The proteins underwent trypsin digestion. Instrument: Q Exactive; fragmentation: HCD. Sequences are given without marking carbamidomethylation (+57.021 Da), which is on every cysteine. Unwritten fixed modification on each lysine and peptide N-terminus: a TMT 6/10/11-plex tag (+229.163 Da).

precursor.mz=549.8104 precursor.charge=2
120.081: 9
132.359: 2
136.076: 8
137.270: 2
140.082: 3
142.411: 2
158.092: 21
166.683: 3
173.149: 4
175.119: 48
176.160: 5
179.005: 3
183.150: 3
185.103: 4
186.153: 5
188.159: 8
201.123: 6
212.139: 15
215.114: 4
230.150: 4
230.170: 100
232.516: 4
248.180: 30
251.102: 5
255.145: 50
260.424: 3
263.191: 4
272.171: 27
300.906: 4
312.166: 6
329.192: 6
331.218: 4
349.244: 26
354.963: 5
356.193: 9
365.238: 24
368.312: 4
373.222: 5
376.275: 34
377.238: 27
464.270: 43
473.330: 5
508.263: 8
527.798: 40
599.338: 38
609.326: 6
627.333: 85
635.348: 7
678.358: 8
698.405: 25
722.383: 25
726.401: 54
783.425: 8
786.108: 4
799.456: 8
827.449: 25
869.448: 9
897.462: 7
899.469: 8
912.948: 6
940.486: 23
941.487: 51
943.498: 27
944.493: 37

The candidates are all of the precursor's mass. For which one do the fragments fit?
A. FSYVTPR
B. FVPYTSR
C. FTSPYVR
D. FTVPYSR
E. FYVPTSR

Answer: A, FSYVTPR.

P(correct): 99%
Ions assigned: intact tag (230.17), b(3)+ (627.33), b(4)+ (726.40), y(2)-NH3+ (255.15), y(1)+ (175.12), b(2)+ (464.27), a(3)+ (599.34), y(2)+ (272.17), b(1)+ (377.24), a(1)+ (349.24), a(4)+ (698.41), y(6)+ (722.38), b(5)+ (827.45), y(1)-NH3+ (158.09), y(3)-NH3+ (356.19), immonium F (120.08), immonium Y (136.08), a(5)+ (799.46), y(5)+ (635.35), b(3)-H2O+ (609.33), int VT (201.12), int SY (251.10), y(3)+ (373.22)